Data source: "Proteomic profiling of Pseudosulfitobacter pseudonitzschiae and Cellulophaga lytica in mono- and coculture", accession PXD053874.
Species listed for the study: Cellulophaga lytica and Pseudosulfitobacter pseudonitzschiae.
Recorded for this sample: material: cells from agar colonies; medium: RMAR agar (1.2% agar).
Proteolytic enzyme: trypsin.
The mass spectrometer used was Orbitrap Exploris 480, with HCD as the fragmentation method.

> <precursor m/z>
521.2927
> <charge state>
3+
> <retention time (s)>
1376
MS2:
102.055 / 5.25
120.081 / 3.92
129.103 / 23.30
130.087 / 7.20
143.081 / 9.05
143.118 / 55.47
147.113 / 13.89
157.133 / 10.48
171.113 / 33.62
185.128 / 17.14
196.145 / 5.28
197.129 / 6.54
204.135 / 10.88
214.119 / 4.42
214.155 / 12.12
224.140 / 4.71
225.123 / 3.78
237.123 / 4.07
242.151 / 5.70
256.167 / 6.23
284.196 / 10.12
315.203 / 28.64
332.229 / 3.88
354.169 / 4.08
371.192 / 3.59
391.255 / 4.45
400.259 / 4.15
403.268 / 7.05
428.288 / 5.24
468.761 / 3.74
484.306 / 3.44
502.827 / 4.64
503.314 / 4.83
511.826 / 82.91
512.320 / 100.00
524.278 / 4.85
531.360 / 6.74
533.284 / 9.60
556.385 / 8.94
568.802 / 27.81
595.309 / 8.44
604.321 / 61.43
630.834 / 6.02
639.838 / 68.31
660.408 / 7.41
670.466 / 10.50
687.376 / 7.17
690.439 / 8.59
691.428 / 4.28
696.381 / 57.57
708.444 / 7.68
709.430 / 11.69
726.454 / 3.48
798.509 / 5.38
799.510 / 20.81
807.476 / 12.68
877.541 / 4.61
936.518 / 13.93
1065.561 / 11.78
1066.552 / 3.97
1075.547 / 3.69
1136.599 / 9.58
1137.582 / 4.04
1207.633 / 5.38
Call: AVLAAAEEFEKAKGK (prob. 0.99)
Molecular formula: C70H116N18O22
Precursor error: +3.3 ppm
Backbone bonds with an ion: 13 of 14
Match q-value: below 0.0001
Taxon: Cellulophaga lytica
Stretches of unproven order: A1-V2
Ion assignments: imm. E (102.055), imm. F (120.081), y1-H2O (129.103), y1-NH3 (130.087), int. AA (143.081), a2 (143.118), y1 (147.113), int. LA-CO (157.133), b2 (171.113), int. LA (185.128), y2 (204.135), int. AAA (214.119), int. LAA (256.167), b3 (284.196), y3-NH3 (315.203), y3 (332.229), y4 (403.268), y8++ (468.761), y9-H2O++ (524.278), y5 (531.360), y9++ (533.284), y10++ (568.802), y11-H2O++ (595.309), y11++ (604.321), y12-H2O++ (630.834), y12++ (639.838), y6 (660.408), y13-H2O++ (687.376), y13++ (696.381), y7 (807.476), y8 (936.518), y9 (1065.561), y10 (1136.599), y11 (1207.633)
Apparently also in the isolation window: QLEIKIPAK/2 at m/z 520.33, with b2 (242.151), b3 (371.192), y4 (428.288), y5 (556.385), y7 (798.509)